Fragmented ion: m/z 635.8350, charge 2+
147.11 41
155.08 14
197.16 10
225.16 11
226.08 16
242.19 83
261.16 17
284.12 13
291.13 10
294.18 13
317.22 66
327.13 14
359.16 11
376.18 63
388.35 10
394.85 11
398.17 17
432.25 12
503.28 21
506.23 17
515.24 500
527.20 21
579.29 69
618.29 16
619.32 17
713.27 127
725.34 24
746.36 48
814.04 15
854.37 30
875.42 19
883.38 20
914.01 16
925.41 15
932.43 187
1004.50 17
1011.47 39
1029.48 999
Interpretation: LKPGENEADGLK
Reliability: confident
PTMs: none
Formula: C54H91N15O20
Calculated monoisotopic mass: 1269.6565 Da
Matched intensity: 82%
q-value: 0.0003
Residues whose order the peaks leave open: G4-E5, N6-E7
Assigned peaks:
147.11,y1
155.08,internal PG
225.16,b2-NH3
242.19,b2
284.12,internal PGE
317.22,y3
376.18,b7-NH3^2
398.17,internal PGEN
432.25,y4
503.28,y5
515.24,y10^2
579.29,y11^2
746.36,y7
932.43,y9
1011.47,b10
1029.48,y10

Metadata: Sample origin: Arabidopsis thaliana. Protease used: trypsin.